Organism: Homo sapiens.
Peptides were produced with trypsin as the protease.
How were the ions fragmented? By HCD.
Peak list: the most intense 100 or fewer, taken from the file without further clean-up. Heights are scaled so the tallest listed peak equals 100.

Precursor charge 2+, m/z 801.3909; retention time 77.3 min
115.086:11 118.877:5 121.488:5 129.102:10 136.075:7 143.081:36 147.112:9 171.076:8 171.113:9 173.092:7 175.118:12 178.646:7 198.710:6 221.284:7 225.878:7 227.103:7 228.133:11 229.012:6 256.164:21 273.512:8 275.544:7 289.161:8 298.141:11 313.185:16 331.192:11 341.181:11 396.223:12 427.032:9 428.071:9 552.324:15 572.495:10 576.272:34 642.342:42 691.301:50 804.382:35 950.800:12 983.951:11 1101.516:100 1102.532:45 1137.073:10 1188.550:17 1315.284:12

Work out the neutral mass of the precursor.
In daltons, 1600.767, from (m/z − 1.00728) × 2.

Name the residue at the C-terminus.
It is arginine (R).

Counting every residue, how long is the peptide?
Peptide length = 15 residues.

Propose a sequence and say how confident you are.
(+43.01)-VLGTSPEAIDSAENR
Certainty: 99%
Not ruled out: n/a

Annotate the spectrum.
- a(1), 115.086
- b(1), 143.081
- internal LG, 171.113
- y(1), 175.118
- internal PE, 227.103
- b(2), 256.164
- y(2), 289.161
- internal PEA, 298.141
- b(3), 313.185
- b(4)-H2O, 396.223
- y(5), 576.272
- y(6), 691.301
- y(7), 804.382
- y(10), 1101.516
- y(11), 1188.550

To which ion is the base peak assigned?
m/z 1101.516: y(10), the last 10 residues (PEAIDSAENR), charge 1+.

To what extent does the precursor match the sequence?
Since the calculated m/z is 801.3919, the error works out to -1.3 ppm.